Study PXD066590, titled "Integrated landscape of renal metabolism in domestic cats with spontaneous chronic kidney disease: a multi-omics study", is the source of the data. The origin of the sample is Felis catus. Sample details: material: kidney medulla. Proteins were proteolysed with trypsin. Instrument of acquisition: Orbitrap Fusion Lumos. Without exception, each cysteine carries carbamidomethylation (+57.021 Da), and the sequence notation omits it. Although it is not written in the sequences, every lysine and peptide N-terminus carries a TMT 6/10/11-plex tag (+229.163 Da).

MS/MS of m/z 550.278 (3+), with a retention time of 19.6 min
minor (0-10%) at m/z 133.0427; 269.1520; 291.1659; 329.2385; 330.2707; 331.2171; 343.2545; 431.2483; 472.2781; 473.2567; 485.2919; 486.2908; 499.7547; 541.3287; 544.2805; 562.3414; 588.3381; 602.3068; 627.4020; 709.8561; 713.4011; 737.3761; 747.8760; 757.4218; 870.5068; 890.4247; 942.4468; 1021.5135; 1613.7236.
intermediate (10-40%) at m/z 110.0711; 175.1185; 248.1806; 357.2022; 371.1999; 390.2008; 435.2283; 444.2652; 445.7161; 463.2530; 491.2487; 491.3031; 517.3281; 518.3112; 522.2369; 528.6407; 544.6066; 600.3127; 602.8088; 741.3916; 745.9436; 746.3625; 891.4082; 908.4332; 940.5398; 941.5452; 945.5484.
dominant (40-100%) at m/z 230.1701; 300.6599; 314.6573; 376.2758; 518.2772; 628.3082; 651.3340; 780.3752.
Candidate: TCHIQECDK (99%)
Formula: C62[13C]8H115N17[15N]2O22S2 | Intensity explained: 55% | Cleavages seen: 8 of 8 | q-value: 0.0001 | Source protein: Thrombospondin 1 (THBS1, A0ABI7YQD1) | Protein positions: 422-430 | Measured neutral mass: 1647.812 Da
Interpreted peaks: 110.07 = imm(H), 133.04 = imm(C(cam)), 230.17 = whole tag, 314.66 = b3^2, 331.22 = b1, 371.20 = b4^2, 376.28 = y1, 435.23 = b5^2, 445.72 = y5-H2O^2, 463.25 = a2, 491.25 = b2, 491.30 = y2, 499.75 = b6^2, 544.61 = precursor-NH3^3, 600.31 = a3, 628.31 = b3, 651.33 = y3, 713.40 = a4, 741.39 = b4, 780.38 = y4, 890.42 = y5-H2O, 891.41 = y5-NH3, 908.43 = y5, 1021.51 = y6